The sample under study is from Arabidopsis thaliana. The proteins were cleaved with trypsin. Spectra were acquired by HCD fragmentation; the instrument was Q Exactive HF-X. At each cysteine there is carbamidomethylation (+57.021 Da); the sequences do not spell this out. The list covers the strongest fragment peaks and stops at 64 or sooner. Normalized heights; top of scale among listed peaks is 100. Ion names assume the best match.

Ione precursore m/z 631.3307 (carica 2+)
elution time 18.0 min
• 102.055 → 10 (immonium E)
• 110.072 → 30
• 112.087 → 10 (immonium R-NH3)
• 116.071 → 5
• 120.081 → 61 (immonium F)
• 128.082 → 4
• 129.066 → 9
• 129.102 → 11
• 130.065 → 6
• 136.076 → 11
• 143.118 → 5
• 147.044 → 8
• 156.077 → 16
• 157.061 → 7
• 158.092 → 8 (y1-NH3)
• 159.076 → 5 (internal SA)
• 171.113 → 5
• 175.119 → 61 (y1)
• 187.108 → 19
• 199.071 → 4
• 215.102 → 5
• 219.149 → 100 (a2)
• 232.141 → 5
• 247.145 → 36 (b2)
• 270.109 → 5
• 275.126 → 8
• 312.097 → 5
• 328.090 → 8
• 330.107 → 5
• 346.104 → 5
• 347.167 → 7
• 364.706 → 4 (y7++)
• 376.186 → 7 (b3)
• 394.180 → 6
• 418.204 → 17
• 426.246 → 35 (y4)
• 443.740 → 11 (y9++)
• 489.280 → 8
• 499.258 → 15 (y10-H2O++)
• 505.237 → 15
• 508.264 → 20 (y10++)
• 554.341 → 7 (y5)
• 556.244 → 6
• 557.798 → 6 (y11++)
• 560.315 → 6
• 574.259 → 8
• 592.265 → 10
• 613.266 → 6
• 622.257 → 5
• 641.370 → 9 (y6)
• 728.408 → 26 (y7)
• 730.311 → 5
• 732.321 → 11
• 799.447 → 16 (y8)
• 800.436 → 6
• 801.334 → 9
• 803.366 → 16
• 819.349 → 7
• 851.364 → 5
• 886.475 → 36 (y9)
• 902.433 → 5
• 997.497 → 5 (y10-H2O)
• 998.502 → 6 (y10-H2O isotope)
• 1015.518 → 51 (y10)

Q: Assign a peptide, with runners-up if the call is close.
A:
1) FVESASSKPGPR	near certain, 99%

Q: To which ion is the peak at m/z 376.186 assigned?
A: The ion at m/z 376.186 is b3, corresponding to the first 3 residues (FVE), charge 1+.